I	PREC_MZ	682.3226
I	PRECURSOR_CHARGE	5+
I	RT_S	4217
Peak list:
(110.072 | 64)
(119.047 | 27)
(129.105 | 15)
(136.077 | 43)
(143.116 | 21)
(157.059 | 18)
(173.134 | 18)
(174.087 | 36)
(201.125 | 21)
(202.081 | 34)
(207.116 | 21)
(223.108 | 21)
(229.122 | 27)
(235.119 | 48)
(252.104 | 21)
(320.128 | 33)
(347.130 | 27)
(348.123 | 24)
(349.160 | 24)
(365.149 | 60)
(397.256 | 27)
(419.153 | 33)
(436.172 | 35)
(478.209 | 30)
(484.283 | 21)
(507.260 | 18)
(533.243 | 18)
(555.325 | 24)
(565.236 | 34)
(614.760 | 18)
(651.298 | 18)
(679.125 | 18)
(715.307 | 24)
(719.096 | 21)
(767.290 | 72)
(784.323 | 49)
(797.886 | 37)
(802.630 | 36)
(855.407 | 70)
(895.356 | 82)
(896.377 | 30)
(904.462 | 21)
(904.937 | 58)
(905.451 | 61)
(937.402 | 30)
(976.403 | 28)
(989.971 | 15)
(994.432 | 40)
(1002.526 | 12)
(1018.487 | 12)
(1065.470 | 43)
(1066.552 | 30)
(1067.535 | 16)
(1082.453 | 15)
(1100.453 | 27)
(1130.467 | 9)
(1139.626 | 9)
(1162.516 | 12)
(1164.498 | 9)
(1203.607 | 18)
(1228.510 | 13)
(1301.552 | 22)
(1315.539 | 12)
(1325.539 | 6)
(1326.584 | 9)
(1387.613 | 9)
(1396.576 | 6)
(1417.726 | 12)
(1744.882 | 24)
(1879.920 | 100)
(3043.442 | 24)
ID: NSYAVPHNESSDQVAVDIDYHHNM[Oxidation]LASHLK, probability 0.90
Modifications: oxidation on M24; Theoretical neutral mass: 3406.5637 Da; Explained intensity: 48%; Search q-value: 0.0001; Observed mass: 3406.577 Da; Order not shown by the fragments: N1-S2, A4-D12, I18-Y20, H22-L25, H28-K30
What each peak is: 397.256 [y3] | 484.283 [y4] | 555.325 [y5] | 1066.552 [y9] | 1203.607 [y10] | 797.886 [y13 2+] | 855.407 [y14 2+] | 904.937 [y15 2+] | 1879.920 [y16] | 3043.442 [y27] | 202.081 [b2] | 365.149 [b3] | 1301.552 [b12] | 715.307 [b13 2+] | 1744.882 [y15-CH4SO] | 347.130 [b3-H2O] | 348.123 [b3-NH3] | 419.153 [b4-NH3] | 994.432 [b9-H2O] | 1082.453 [b10-NH3] | 1162.516 [b21-H2O 2+] | 174.087 [a2] | 235.119 [PH internal] | 349.160 [PHN internal] | 565.236 [PHNES internal] | 110.072 [H immonium] | 136.077 [Y immonium]

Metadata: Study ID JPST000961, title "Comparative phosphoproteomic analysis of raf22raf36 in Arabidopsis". The biological material was derived from Arabidopsis thaliana. Digestion: trypsin. Analysis was carried out on TripleTOF 5600.